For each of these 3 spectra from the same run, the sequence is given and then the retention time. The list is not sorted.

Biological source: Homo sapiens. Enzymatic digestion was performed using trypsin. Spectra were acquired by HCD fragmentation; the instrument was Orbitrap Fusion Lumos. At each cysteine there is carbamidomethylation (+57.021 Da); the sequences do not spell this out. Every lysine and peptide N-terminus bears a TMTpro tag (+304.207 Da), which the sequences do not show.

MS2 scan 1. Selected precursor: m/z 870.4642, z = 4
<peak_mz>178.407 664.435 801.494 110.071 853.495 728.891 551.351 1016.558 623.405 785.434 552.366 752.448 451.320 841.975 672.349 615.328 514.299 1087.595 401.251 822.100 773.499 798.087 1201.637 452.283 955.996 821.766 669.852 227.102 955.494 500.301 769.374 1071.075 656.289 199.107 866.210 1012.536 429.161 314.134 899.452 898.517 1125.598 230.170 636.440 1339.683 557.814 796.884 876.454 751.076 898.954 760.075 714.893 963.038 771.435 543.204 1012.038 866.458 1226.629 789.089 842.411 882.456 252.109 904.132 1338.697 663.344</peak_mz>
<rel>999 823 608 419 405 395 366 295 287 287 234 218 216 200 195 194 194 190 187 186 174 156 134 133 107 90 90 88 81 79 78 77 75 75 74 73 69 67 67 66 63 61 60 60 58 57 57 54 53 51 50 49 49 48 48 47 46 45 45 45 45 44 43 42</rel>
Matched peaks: 451.32 (y1) | 552.37 (y2) | 623.41 (y3) | 752.45 (y4) | 853.50 (y5) | 1016.56 (y6) | 1087.60 (y7) | 1201.64 (y8) | 1338.70 (y9) | 669.85 (y9(2+)) | 842.41 (y12(2+)) | 898.95 (y13(2+)) | 955.49 (y14(2+)) | 1012.04 (y15(2+)) | 1125.60 (y17(2+)) | 1226.63 (y19(2+)) | 1339.68 (y21(2+)) | 452.28 (b1) | 551.35 (b2) | 664.44 (b3) | 801.49 (b4) | 401.25 (b4(2+)) | 514.30 (b6(2+)) | 557.81 (b7(2+)) | 615.33 (b8(2+)) | 672.35 (b9(2+)) | 728.89 (b10(2+)) | 785.43 (b11(2+)) | 841.98 (b12(2+)) | 898.52 (b13(2+)) | 963.04 (b14(2+)) | 1071.08 (b16(2+)) | 760.08 (b17(3+)) | 798.09 (b18(3+)) | 821.77 (b19(3+)) | 769.37 (y11-NH3(2+)) | 663.34 (b9-H2O(2+)) | 636.44 (a3) | 773.50 (a4) | 866.21 (precursor-NH3(4+)) | 199.11 (int PE-CO) | 227.10 (int PE) | 252.11 (int HN) | 314.13 (int PES) | 429.16 (int PESN(+0.98)) | 543.20 (int PESN(+0.98)N) | 656.29 (int PESN(+0.98)NL) | 110.07 (Imm-H) | 822.10 (b19(3+) iso1) | 866.46 (precursor-NH3(4+) iso1) | 899.45 (y13(2+) iso1) | 956.00 (y14(2+) iso1) | 1012.54 (y15(2+) iso1)
Top candidate: FVIHPESN(+0.98)NLIIIETDHNAYTEATK
Est. probability: 0.98
Recorded at 62.2 min

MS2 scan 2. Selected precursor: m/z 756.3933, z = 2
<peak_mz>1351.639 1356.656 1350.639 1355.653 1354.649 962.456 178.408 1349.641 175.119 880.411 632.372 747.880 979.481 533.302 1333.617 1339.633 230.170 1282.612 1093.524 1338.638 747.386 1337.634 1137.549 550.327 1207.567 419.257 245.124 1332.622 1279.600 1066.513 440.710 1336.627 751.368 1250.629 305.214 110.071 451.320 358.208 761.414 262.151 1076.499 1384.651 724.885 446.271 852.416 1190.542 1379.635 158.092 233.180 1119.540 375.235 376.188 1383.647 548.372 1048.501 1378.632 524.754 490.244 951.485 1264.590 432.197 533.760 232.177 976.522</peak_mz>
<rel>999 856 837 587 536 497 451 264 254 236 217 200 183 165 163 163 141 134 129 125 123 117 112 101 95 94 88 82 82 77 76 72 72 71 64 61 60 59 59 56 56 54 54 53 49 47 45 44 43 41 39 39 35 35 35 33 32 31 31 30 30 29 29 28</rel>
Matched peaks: 175.12 (y1) | 262.15 (y2) | 375.24 (y3) | 446.27 (y4) | 632.37 (y6) | 761.41 (y7) | 490.24 (y8(2+)) | 1093.52 (y9) | 419.26 (b1) | 533.30 (b2) | 751.37 (b3) | 880.41 (b4) | 979.48 (b5) | 1066.51 (b6) | 1137.55 (b7) | 1250.63 (b8) | 158.09 (y1-NH3) | 245.12 (y2-NH3) | 358.21 (y3-NH3) | 1076.50 (y9-NH3) | 962.46 (b5-NH3) | 1048.50 (b6-H2O) | 1119.54 (b7-H2O) | 852.42 (a4) | 951.49 (a5) | 747.39 (precursor-H2O(2+)) | 747.88 (precursor-NH3(2+)) | 305.21 (intact tag)
Top candidate: NNW(+31.99)EVSALSR
Est. probability: 0.85
Recorded at 19.3 min

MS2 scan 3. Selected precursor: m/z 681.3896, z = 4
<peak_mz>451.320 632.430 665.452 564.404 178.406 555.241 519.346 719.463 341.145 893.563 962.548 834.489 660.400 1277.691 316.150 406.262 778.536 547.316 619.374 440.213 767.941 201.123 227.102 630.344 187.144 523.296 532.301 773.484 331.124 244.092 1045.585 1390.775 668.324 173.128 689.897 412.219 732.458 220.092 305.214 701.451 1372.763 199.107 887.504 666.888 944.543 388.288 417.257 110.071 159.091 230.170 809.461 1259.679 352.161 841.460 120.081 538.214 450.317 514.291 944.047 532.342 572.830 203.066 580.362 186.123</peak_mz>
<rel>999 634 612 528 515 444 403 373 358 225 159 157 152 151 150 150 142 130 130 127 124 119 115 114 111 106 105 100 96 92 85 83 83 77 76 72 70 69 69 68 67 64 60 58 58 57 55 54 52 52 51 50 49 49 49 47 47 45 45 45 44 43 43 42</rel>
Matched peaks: 451.32 (y1) | 564.40 (y2) | 665.45 (y3) | 778.54 (y4) | 893.56 (y5) | 666.89 (y9(2+)) | 406.26 (b1) | 519.35 (b2) | 632.43 (b3) | 719.46 (b4) | 834.49 (b5) | 962.55 (b6) | 1277.69 (b9) | 1390.78 (b10) | 701.45 (b4-H2O) | 944.54 (b6-H2O) | 1045.59 (b7-H2O) | 1259.68 (b9-H2O) | 1372.76 (b10-H2O) | 173.13 (int LS-CO) | 199.11 (int PE-CO) | 201.12 (int LS) | 203.07 (int SN(+0.98)) | 227.10 (int PE) | 244.09 (int N(+0.98)Q) | 316.15 (int LSN(+0.98)) | 331.12 (int SN(+0.98)Q) | 341.15 (int PEN) | 440.21 (int PENV) | 555.24 (int PENVD) | 668.32 (int PENVDI) | 305.21 (intact tag)
Top candidate: TILSN(+0.98)QTVDIPENVDITLK
Est. probability: 0.95
Recorded at 78.3 min